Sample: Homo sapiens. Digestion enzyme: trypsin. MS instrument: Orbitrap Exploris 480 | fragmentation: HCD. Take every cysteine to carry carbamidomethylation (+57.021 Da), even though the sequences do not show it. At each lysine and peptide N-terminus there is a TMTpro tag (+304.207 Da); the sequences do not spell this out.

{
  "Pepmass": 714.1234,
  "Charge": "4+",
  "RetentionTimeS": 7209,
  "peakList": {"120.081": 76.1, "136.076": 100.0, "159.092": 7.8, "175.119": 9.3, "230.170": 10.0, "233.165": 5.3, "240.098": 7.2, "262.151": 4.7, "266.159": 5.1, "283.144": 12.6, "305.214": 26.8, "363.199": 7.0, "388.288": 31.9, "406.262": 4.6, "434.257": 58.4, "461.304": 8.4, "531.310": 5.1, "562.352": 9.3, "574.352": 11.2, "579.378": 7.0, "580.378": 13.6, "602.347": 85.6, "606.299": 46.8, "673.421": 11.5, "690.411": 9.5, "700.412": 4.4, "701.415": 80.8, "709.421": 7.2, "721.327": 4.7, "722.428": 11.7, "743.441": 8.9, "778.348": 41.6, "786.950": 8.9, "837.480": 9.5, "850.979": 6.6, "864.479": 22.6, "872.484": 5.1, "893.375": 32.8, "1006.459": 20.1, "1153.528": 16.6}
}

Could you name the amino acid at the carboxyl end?
Arginine, symbol R.

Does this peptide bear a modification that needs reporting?
No, none to report.

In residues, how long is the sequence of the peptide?
The peptide is 19 residues long.

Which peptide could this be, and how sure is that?
  EPAVYFKEQFLDGDGWTSR (prob. 99%)

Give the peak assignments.
120.08 → immonium F
136.08 → immonium Y
159.09 → immonium W
175.12 → y1
262.15 → y2
305.21 → intact tag
363.20 → y3
406.26 → a1
434.26 → b1
531.31 → b2
562.35 → KE internal
574.35 → a3
580.38 → FK internal
602.35 → b3
606.30 → y5
673.42 → a4
690.41 → KEQ internal
701.42 → b4
709.42 → FKE internal
721.33 → y6
722.43 → b7++
743.44 → YFK internal
778.35 → y7
786.95 → b8++
837.48 → FKEQ internal
850.98 → b9++
864.48 → b5
872.48 → YFKE internal
893.38 → y8
1006.46 → y9
1153.53 → y10

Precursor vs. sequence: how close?
The theoretical m/z is 714.1230, which gives an error of +0.5 ppm.

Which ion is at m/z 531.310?
The identity of the m/z 531.310 peak is b2: the first 2 residues (EP), charge 1+.

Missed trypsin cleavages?
1 left uncut: after K7.